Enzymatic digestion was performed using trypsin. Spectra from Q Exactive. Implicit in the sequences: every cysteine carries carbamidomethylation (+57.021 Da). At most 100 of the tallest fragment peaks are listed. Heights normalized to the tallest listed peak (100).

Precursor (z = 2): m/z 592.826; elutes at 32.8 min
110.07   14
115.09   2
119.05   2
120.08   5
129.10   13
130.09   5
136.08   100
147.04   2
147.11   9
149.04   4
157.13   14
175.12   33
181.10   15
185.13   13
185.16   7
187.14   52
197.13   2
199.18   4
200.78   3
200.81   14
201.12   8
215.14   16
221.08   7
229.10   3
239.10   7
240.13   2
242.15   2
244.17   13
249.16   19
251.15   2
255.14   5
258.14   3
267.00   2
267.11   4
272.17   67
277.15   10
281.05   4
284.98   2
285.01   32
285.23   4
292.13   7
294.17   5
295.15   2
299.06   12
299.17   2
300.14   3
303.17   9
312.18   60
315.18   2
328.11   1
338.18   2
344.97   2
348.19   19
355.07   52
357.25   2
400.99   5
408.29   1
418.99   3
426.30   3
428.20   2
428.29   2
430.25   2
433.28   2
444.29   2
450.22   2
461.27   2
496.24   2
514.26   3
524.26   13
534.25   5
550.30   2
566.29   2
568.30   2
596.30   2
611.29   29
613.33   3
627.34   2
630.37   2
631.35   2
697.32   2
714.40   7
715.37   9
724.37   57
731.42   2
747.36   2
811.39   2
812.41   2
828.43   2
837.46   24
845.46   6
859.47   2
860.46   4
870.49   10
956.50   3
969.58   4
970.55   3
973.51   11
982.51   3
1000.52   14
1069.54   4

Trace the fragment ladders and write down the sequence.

Precursor m/z 592.826 at 2+ works out to 1183.637 Da neutral mass.

y ions in order from the C-terminus, measured from water plus a proton (19.018):
y1 175.12: +156.10 = R
y2 312.18: +137.06 = H
y4 524.26: +212.08 = a gap that fits D + P (order open)
y5 611.29: +87.03 = S
y6 724.37: +113.08 = L/I
y7 837.46: +113.09 = L/I
y8 1000.52: +163.06 = Y
Remainder from the last y ion to MH+: 184.12 = a gap that fits A + L/I (order open)

b series, reading in from the N-terminus, initial value a proton (1.007):
b2 185.13: +184.12 = a gap that fits A + L/I (order open)
b3 348.19: +163.06 = Y
b4 461.27: +113.08 = L/I

Combined: [184.12]YLLS[212.08]HR. These steps give only the mass of each gap. L is written for L/I.

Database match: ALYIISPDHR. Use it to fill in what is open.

AL accounts for the 184.12 gap (calc. 184.121).
PD accounts for the 212.08 gap (calc. 212.080).
Whole peptide: calculated 1183.635 Da, measured 1183.637.

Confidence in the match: near certain
Fragment ions:
136.08,Imm-Y
312.18,y2+
724.37,y6+
175.12,y1+
611.29,y5+
837.46,y7+
249.16,int(LY-CO)
348.19,b3+
110.07,Imm-H
157.13,a2+
1000.52,y8+
524.26,y4+
185.13,b2+
277.15,int(LY)
201.12,int(IS)
294.17,y2-H2O+
982.51,y8-H2O+
433.28,a4+
295.15,y2-NH3+
461.27,b4+